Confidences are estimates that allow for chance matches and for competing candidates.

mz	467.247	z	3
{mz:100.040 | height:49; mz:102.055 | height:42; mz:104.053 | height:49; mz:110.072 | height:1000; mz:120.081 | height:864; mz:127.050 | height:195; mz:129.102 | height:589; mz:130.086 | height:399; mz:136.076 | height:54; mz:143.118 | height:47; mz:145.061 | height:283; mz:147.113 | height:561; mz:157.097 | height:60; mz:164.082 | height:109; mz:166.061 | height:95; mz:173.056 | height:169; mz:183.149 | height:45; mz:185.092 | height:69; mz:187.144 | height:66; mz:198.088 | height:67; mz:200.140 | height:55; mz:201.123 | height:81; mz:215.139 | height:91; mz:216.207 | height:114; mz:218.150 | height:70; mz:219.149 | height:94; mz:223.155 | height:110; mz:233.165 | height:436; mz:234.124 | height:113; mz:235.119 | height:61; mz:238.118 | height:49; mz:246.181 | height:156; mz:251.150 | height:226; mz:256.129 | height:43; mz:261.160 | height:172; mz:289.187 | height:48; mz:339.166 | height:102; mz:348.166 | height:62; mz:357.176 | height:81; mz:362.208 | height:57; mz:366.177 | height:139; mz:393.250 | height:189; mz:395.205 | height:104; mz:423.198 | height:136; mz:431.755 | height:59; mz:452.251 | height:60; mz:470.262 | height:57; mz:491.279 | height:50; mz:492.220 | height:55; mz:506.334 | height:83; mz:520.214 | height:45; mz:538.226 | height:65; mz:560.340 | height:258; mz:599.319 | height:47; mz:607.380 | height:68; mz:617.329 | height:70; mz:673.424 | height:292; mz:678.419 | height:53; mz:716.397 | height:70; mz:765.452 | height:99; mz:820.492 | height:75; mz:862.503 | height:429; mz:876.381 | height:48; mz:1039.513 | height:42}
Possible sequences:
- N[+0.9840]GDLHPSATLFVK, probability 98%
Modified residues: deamidation on N1; Calculated monoisotopic mass: 1398.7143 Da; Matched intensity: 74%; Species: Mus musculus; Observed mass: 1398.719 Da; Residues whose order the peaks leave open: N1-G2, D3-H5
Matched peaks:
  110.072 imm H
  120.081 imm F
  129.102 y1-H2O
  130.086 y1-NH3
  145.061 a2
  147.113 y1
  157.097 internal PS-CO
  173.056 b2
  185.092 internal PS
  187.144 internal TL-CO
  215.139 internal TL
  223.155 internal LH-CO
  233.165 internal LF-CO
  235.119 internal HP
  238.118 internal PSA-H2O
  246.181 y2
  251.150 internal LH
  256.129 internal PSA
  261.160 internal LF
  357.176 internal PSAT
  362.208 internal TLF
  366.177 internal DLH
  393.250 y3
  423.198 internal GDLH
  431.755 y8²⁺
  470.262 internal PSATL
  491.279 y9-H2O²⁺
  506.334 y4
  520.214 b5-H2O
  538.226 b5
  607.380 y5
  617.329 internal PSATLF
  678.419 y6
  765.452 y7
  862.503 y8
  876.381 b9-H2O

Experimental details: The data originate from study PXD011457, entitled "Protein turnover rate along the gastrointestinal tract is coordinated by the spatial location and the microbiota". The sample material stems from Mus musculus. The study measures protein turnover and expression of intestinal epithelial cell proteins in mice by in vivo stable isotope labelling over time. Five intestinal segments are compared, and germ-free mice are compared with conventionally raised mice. Sample conditions: fraction: SAX fraction pH 11. Protease for the digest: trypsin. Frag. method: HCD.